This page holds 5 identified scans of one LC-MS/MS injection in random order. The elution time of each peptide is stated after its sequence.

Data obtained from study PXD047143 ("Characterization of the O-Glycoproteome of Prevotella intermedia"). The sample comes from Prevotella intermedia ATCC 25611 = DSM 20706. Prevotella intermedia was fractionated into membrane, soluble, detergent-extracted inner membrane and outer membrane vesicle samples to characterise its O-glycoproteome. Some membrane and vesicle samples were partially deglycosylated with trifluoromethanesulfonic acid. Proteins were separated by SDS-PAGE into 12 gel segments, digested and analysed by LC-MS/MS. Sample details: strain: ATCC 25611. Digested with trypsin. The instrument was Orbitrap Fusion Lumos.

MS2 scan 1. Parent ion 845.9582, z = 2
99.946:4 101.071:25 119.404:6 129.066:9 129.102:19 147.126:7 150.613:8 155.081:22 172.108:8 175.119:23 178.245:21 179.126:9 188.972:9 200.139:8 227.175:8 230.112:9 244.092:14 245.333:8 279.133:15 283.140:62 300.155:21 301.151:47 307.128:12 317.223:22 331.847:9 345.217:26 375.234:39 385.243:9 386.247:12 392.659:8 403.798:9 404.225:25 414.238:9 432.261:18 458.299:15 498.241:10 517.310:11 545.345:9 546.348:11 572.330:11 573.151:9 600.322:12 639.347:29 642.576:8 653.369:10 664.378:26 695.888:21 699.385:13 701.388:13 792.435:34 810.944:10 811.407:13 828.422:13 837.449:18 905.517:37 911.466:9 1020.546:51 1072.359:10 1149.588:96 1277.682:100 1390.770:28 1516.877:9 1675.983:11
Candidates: {"ATQIKEN[+0.9840]IQFITQR": 0.99}
Peak annotations: 101.07 immonium Q, 155.08 b(2)-H2O+, 175.12 y(1)+, 230.11 internal TQ, 283.14 b(3)-H2O+, 301.15 b(3)+, 404.23 y(3)+, 414.24 b(4)+, 517.31 y(4)+, 639.35 y(10)++, 664.38 y(5)+, 695.89 y(11)++, 792.44 y(6)+, 837.45 precursor-NH3++, 905.52 y(7)+, 1020.55 y(8)+, 1149.59 y(9)+, 1277.68 y(10)+, 1390.77 y(11)+
tR = 36.8 min

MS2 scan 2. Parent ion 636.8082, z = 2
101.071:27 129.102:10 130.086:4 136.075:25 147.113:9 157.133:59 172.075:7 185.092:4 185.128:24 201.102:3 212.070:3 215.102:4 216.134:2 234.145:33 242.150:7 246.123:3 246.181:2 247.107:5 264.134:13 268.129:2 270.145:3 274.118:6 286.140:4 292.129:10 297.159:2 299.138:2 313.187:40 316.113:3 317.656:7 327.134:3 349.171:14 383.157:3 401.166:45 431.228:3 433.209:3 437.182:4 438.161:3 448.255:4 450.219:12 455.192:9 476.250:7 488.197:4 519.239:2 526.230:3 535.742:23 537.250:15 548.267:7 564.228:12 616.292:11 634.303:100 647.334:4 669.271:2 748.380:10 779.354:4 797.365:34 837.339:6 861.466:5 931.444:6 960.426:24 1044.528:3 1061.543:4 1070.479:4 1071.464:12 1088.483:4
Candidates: {"AIQYYPSTN[+0.9840]SK": 0.99}
Peak annotations: 101.07 immonium Q, 129.10 y(1)-H2O+, 130.09 y(1)-NH3+, 136.08 immonium Y, 147.11 y(1)+, 157.13 a(2)+, 185.09 internal PS, 185.13 b(2)+, 216.13 y(2)-H2O+, 234.15 y(2)+, 242.15 internal IQ, 264.13 internal QY-CO, 268.13 internal PST-H2O, 286.14 internal PST, 292.13 internal QY, 299.14 internal YY-CO, 313.19 b(3)+, 317.66 y(6)++, 327.13 internal YY, 349.17 y(3)+, 401.17 internal PSTN[+0.9840], 448.26 a(4)+, 450.22 y(4)+, 455.19 internal QYY, 476.25 b(4)+, 488.20 internal PSTN[+0.9840]S, 519.24 y(5)-H2O+, 535.74 y(9)-H2O++, 537.25 y(5)+, 616.29 y(6)-H2O+, 634.30 y(6)+, 779.35 y(7)-H2O+, 797.37 y(7)+, 960.43 y(8)+, 1070.48 y(9)-H2O+, 1071.46 y(9)-NH3+, 1088.48 y(9)+
tR = 30.0 min

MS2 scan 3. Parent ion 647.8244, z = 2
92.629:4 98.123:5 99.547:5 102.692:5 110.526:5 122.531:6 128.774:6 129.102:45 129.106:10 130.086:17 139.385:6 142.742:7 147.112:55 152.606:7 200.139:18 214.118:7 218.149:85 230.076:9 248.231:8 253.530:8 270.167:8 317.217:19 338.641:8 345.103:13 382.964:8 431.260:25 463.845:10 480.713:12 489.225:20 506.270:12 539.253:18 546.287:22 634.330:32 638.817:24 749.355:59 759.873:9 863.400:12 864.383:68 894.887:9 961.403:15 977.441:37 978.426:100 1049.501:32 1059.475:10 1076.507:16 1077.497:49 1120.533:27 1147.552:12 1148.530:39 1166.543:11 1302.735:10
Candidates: {"RVSYQDN[+0.9840]NVAK": 0.90, "RVSYQDNN[+0.9840]VAK": 0.10}
The peaks do not settle the modification site.
Peak annotations for the leading candidate: 129.10 y(1)-H2O+, 130.09 y(1)-NH3+, 147.11 y(1)+, 200.14 y(2)-H2O+, 214.12 internal NV, 218.15 y(2)+, 230.08 internal N[+0.9840]N, 317.22 y(3)+, 345.10 internal DN[+0.9840]N, 431.26 y(4)+, 480.71 b(8)-H2O++, 506.27 b(4)+, 539.25 b(9)++, 546.29 y(5)+, 634.33 b(5)+, 638.82 precursor-H2O++, 749.36 b(6)+, 864.38 b(7)+, 961.40 b(8)-NH3+, 978.43 b(8)+, 1049.50 a(9)+, 1059.48 b(9)-H2O+, 1077.50 b(9)+, 1120.53 y(10)-H2O+, 1148.53 b(10)+
tR = 20.2 min

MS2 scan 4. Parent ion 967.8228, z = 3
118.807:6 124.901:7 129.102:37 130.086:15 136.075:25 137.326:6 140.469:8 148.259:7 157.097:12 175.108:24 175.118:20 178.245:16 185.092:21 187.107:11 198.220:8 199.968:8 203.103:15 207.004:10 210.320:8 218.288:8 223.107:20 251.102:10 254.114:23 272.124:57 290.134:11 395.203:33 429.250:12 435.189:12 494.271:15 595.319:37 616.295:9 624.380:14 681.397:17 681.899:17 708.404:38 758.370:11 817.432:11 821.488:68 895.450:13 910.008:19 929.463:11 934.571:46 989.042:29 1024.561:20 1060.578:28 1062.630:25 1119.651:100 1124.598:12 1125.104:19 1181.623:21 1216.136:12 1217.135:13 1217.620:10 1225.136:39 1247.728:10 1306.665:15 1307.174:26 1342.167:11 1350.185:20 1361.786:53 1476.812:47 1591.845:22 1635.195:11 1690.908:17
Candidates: {"TTSYSNEAAGTKVDN[+0.9840]NKGQILLTVGYR": 0.90, "TTSYSNEAAGTKVDNN[+0.9840]KGQILLTVGYR": 0.05}
The peaks do not settle the modification site.
Peak annotations for the leading candidate: 129.10 internal VG-CO, 136.08 immonium Y, 157.10 internal VG, 175.11 a(2)+, 175.12 y(1)+, 185.09 b(2)-H2O+, 203.10 b(2)+, 223.11 internal SY-CO, 251.10 internal SY, 272.12 b(3)-H2O+, 290.13 b(3)+, 395.20 y(3)+, 435.19 b(4)-H2O+, 494.27 y(4)+, 595.32 y(5)+, 624.38 y(11)++, 681.40 y(12)++, 681.90 y(12)++ iso1, 708.40 y(6)+, 821.49 y(7)+, 910.01 y(16)++, 934.57 y(8)+, 989.04 y(18)++, 1024.56 y(19)++, 1062.63 y(9)+, 1119.65 y(10)+, 1124.60 y(21)++, 1125.10 y(21)++ iso1, 1181.62 y(22)++, 1216.14 y(23)-H2O++, 1225.14 y(23)++, 1306.67 y(24)++, 1307.17 y(24)++ iso1, 1350.19 y(25)++, 1361.79 y(12)+, 1476.81 y(13)+, 1591.85 y(14)+, 1690.91 y(15)+
tR = 36.2 min

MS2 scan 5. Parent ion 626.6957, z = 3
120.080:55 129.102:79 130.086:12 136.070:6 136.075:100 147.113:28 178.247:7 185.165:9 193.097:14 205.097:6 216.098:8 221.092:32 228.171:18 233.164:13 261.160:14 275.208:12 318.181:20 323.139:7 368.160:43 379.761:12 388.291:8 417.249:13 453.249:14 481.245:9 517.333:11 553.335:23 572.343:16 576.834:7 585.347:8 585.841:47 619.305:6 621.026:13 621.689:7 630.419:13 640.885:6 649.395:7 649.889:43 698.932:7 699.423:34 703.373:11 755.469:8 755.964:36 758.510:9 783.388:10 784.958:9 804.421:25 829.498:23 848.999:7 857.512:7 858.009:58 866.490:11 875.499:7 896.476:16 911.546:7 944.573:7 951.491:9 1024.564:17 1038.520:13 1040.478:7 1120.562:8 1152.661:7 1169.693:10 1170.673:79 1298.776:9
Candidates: {"YGFIVKPEAN[+0.9840]KLEIKK": 0.98}
Peak annotations: 120.08 immonium F, 129.10 y(1)-H2O+, 130.09 y(1)-NH3+, 136.08 immonium Y, 147.11 y(1)+, 193.10 a(2)+, 205.10 internal GF, 221.09 b(2)+, 228.17 internal VK, 233.16 internal FI-CO, 261.16 internal FI, 275.21 y(2)+, 318.18 internal GFI, 368.16 b(3)+, 379.76 y(6)++, 388.29 y(3)+, 417.25 internal GFIV, 453.25 a(4)+, 481.25 b(4)+, 517.33 y(4)+, 553.34 y(14)+++, 572.34 y(15)+++, 576.83 y(10)-H2O++, 585.84 y(10)++, 621.03 precursor-NH3+++, 630.42 y(5)+, 640.89 y(11)-H2O++, 649.89 y(11)++, 699.42 y(12)++, 755.96 y(13)++, 758.51 y(6)+, 829.50 y(14)++, 849.00 y(15)-H2O++, 858.01 y(15)++, 866.49 b(15)++, 944.57 y(8)+, 1120.56 b(10)+, 1152.66 y(10)-H2O+, 1170.67 y(10)+, 1298.78 y(11)+
tR = 32.1 min